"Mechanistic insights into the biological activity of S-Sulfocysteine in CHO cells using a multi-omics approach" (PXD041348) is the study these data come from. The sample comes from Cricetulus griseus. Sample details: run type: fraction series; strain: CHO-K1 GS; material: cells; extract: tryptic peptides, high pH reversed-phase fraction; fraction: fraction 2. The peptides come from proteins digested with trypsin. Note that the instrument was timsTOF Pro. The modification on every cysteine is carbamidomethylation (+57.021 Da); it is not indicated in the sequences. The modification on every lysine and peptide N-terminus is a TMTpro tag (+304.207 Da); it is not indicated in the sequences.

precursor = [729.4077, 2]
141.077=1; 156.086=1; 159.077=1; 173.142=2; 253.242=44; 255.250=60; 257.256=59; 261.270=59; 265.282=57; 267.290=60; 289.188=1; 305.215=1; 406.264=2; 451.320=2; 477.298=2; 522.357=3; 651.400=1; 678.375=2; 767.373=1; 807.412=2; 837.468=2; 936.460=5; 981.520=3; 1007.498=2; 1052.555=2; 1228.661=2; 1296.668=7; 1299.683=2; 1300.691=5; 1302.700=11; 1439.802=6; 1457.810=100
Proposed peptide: TAGSGEEAK
Confidence in the match: probable
Runners-up: nothing close
Chemical formula: C49[13C]14H106N12[15N]4O22
Error: -0.7 ppm
Explained intensity: 25%
Observed mass: 1456.801 Da
Peak assignments: 305.215 -> cleaved tag, 406.264 -> b1, 451.320 -> y1, 477.298 -> b2, 522.357 -> y2, 651.400 -> y3, 678.375 -> b5, 807.412 -> b6, 837.468 -> y5, 936.460 -> b7, 981.520 -> y7, 1007.498 -> b8, 1052.555 -> y8, 1457.810 -> p